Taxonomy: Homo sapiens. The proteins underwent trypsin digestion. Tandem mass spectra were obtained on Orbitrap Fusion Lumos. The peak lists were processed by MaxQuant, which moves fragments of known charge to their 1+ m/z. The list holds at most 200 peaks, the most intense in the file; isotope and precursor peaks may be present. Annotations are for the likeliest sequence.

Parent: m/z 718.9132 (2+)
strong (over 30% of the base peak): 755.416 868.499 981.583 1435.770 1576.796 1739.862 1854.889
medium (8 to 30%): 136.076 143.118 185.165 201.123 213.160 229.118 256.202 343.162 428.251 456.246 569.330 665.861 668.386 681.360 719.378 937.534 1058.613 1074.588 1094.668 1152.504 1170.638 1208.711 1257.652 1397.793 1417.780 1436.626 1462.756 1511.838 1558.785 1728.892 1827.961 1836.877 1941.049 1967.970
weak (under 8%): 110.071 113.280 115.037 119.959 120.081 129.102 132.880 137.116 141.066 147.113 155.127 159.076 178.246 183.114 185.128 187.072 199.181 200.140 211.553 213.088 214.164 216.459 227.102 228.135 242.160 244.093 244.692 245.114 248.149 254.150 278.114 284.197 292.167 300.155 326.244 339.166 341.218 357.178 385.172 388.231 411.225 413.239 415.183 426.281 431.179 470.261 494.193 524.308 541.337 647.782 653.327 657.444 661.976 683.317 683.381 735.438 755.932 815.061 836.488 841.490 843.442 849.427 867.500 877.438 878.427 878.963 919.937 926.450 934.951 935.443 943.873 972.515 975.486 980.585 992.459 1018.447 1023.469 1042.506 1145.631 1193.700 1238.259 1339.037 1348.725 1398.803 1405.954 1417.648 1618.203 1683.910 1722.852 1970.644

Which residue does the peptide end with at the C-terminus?
Lysine (K)

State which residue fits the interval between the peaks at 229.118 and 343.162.
The difference is 114.044, which corresponds to asparagine (N), residue mass 114.043.

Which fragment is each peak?
868.499 y8, 981.583 y9, 755.416 y7, 343.162 b3, 456.246 b4, 668.386 y6, 229.118 b2, 1208.711 y11, 201.123 a2, 569.330 b5, 428.251 a4, 1094.668 y10, 137.116 y1-H2O, 357.178 int. ENL, 470.261 int. ENLL, 155.127 y1, 541.337 a5, 341.218 int. NLL, 339.166 int. ENL-H2O, 426.281 y4

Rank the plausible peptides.
VENLLLSNQGTIK(+8.01) - 99%